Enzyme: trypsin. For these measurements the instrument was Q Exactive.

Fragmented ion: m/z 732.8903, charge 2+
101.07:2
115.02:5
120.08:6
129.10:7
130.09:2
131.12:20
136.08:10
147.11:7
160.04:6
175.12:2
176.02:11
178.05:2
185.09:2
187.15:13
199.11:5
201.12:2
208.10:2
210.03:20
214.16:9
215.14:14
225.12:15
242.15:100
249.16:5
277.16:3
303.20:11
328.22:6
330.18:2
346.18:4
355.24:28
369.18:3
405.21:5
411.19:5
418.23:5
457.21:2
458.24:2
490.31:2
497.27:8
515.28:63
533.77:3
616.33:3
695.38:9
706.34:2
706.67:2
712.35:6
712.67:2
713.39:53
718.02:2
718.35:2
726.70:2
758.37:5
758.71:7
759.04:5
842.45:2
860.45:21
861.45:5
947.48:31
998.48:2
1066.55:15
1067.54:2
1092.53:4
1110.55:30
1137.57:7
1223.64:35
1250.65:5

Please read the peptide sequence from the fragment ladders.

For the precursor at m/z 732.8903 in charge state 2+, the neutral mass is 1463.766 Da.

y ladder, starting at 19.018 for water plus a proton, read from the C-terminus:
y1 147.11: +128.09 = K
y(n) 303.20: +156.09 = a gap that fits R, or G + V (order open)
y(n) 418.23: +115.03 = a gap consistent with D
y(n) 515.28: +97.05 = P
y(n) 616.33: +101.05 = T
y(n) 713.39: +97.06 = P
y(n) 860.45: +147.06 = F
y(n) 947.48: +87.03 = S
y(n) 1110.55: +163.07 = Y
y(n) 1223.64: +113.09 = L/I
Delta mass, final y ion to intact peptide (MH+): 241.13 = a gap that fits L/I + Q (order open)

b ladder from the N-terminus, baseline proton = 1.007:
b2 242.15: +241.14 = a gap that fits L/I + Q (order open)
b3 355.24: +113.09 = L/I

These steps get as far as (241.14 Da)LYSFPTP(115.03 Da)(156.09 Da)K, leaving the gaps open. Leu and Ile weigh the same, so both are written L.

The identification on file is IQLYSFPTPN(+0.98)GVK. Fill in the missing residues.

241.14: IQ, 241.143 by calculation
115.03: N(+0.98), 115.027 by calculation
156.09: GV, 156.090 by calculation
Whole peptide: calculated 1463.766 Da, measured 1463.766.

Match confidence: secure
Ions assigned: [(242.15, "b2"), (515.28, "y5"), (713.39, "y7"), (1223.64, "y11"), (947.48, "y9"), (1110.55, "y10"), (355.24, "b3"), (860.45, "y8"), (225.12, "b2-NH3"), (303.20, "y3"), (136.08, "immonium Y"), (695.38, "y7-H2O"), (214.16, "a2"), (129.10, "y1-H2O"), (147.11, "y1"), (120.08, "immonium F"), (418.23, "y4"), (249.16, "internal LY-CO"), (405.21, "internal QLY"), (411.19, "internal PTPN(+0.98)"), (199.11, "internal PT"), (346.18, "internal FPT"), (277.16, "internal LY"), (616.33, "y6"), (369.18, "internal PN(+0.98)GV"), (130.09, "y1-NH3"), (842.45, "y8-H2O"), (101.07, "immonium Q")]